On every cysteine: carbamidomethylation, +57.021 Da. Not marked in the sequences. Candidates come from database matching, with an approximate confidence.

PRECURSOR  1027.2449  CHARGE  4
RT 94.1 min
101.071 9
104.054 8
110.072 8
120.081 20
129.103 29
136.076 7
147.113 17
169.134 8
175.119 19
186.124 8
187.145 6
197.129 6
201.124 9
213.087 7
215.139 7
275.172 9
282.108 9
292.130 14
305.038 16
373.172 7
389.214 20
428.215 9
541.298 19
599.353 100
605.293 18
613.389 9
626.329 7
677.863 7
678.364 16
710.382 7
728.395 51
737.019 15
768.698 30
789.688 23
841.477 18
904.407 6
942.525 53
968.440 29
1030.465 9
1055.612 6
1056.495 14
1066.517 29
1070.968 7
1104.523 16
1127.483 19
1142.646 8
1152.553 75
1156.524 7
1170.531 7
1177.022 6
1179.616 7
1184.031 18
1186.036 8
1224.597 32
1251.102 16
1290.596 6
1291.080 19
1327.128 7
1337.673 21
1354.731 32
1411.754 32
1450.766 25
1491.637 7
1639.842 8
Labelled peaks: 599.353 y5, 942.525 y8, 728.395 y6, 1411.754 y13, 1354.731 y12, 129.103 y1-H2O, 120.081 Imm-F, 389.214 y3, 841.477 y7, 147.113 y1, 201.124 int(SL), 101.071 Imm-Q, 275.172 y2, 169.134 int(PV-CO), 1639.842 y15, 1142.646 y10, 110.072 Imm-H, 186.124 int(GK), 104.054 Imm-M, 677.863 y12 2+, 1170.531 b10, 215.139 int(LT), 213.087 int(PD), 1070.968 b19 2+, 710.382 y6-H2O, 1055.612 y9, 187.145 int(LT-CO), 904.407 b16-NH3 2+, 197.129 int(PV)
Best match: [Carbamyl]-M[Oxidation]EDGKPVWAPHPTDGFQMGNIVDIGPDSLTIEPLNQK
Estimated probability: 0.55
Lower-ranked matches: [Carbamyl]-MEDGKPVWAPHPTDGFQM[Oxidation]GNIVDIGPDSLTIEPLNQK (confidence 0.35)
Neutral mass: 4104.950 Da

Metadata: The biological material was derived from Homo sapiens. Recorded for this sample: material: kidney tissue; method: LC-MS/MS, Q Exactive HF. Digested with trypsin. Dissociation method: HCD.